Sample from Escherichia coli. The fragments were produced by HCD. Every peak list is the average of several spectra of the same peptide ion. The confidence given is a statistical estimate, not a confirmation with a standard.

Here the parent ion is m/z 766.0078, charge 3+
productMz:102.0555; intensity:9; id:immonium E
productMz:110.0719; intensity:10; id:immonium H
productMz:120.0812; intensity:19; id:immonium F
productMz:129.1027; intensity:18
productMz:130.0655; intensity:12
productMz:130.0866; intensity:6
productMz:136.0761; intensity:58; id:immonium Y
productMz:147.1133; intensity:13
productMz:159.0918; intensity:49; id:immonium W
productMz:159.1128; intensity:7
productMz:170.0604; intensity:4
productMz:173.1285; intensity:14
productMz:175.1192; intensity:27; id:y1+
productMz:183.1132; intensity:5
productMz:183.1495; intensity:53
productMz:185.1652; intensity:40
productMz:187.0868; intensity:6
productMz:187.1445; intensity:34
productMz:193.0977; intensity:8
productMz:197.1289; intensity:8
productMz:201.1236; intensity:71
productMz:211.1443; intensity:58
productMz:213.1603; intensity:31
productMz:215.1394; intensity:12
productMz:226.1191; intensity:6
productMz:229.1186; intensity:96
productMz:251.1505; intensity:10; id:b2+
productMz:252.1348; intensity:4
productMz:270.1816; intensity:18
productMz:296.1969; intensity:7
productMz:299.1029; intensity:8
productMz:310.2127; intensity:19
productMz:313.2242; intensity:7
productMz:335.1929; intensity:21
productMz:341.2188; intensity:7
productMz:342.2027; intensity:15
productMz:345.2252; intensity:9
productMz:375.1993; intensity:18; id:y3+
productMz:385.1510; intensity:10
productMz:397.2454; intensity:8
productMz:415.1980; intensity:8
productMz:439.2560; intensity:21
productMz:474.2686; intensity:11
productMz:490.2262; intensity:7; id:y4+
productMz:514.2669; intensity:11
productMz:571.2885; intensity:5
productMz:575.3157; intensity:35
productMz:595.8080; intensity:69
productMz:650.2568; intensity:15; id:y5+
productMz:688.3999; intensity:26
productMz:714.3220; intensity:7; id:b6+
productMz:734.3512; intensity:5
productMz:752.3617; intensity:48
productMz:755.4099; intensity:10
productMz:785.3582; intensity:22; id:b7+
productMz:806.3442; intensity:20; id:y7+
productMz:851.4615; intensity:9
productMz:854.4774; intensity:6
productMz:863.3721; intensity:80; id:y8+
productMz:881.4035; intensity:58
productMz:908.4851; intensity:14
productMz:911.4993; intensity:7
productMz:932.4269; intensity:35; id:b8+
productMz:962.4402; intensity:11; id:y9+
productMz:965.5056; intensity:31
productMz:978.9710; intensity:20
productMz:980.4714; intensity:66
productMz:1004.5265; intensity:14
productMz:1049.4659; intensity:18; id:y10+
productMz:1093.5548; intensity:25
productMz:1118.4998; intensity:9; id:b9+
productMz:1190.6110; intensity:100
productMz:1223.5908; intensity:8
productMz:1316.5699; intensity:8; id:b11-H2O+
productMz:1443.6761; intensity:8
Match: IHADYNAFWESVGGVC[Carbamidomethyl]DAER - almost certain, 99%
Mods: carbamidomethylation on C16; Cleavages seen: 13 of 19